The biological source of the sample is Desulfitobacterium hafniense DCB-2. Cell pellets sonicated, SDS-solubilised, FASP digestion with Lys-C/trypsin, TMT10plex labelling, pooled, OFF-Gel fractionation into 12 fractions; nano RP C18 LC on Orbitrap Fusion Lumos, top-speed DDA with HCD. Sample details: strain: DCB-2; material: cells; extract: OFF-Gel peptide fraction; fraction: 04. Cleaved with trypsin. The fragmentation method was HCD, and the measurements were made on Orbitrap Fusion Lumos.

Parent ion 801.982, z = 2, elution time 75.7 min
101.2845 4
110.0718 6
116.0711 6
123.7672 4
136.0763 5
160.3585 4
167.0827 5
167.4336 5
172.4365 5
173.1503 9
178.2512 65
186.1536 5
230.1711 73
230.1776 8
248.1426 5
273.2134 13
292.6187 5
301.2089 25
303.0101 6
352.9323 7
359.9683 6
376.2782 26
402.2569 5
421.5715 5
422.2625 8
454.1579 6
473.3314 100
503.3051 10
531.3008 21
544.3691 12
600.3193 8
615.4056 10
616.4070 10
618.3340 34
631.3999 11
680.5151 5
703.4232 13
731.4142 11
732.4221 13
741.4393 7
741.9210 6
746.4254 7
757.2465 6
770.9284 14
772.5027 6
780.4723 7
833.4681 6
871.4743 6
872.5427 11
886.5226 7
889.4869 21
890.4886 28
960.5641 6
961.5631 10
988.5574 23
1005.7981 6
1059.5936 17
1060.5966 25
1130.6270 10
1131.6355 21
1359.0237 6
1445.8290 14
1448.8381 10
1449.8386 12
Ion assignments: y2 (473.3314), intact tag (230.1711), b4 (618.3340), y1 (376.2782), b1 (301.2089), b8 (988.5574), b7 (889.4869), b3 (531.3008), b9 (1059.5936), a1 (273.2134), a5 (703.4232), y3 (544.3691), b5 (731.4142), y7 (872.5427), b10 (1130.6270), a3 (503.3051), y4 (615.4056), b4-H2O (600.3193), b7-H2O (871.4743), a8 (960.5641), b2 (402.2569)
Best match: (+229.16)-ATESITGVAAPK(+229.16), secure
Chemical formula: C65[13C]8H125N15[15N]2O22; Calculated mass: 1601.9394 Da; Share of listed intensity explained: 52%; Bond coverage: 10 of 11; Species: Desulfitobacterium hafniense; Observed mass: 1601.949 Da